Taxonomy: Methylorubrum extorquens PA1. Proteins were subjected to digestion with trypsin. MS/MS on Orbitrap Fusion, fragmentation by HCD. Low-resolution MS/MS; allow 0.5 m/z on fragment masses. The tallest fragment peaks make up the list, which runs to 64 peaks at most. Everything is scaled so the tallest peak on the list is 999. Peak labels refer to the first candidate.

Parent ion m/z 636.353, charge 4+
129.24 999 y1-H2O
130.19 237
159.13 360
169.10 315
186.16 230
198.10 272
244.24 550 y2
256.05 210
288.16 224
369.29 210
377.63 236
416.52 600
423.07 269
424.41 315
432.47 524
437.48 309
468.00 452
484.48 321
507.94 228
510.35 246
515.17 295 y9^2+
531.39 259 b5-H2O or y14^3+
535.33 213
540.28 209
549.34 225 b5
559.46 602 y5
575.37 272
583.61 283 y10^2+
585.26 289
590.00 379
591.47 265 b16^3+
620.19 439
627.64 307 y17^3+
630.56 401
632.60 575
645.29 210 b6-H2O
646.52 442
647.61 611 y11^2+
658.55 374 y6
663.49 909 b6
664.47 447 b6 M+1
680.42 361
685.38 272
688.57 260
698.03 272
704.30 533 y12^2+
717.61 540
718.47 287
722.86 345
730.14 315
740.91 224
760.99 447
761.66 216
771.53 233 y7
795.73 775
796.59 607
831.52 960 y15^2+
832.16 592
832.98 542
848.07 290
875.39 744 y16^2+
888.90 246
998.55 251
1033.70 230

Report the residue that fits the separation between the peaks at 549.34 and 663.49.
The two peaks differ by 114.15; this matches asparagine (N), residue mass 114.04.

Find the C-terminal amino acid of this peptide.
K (lysine).

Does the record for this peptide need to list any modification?
No reportable modification.

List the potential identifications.
* KAMFANMSAALIKHEQIVTTLPK, 0.99

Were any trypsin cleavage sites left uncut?
2: after K1 and K13.

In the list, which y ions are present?
y2, y5, y6, y7, y9, y10, y11, y12, y15, y16 and y17.

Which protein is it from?
Large ribosomal subunit protein bL17 (rplQ, A9W4R4), residues 18 to 40.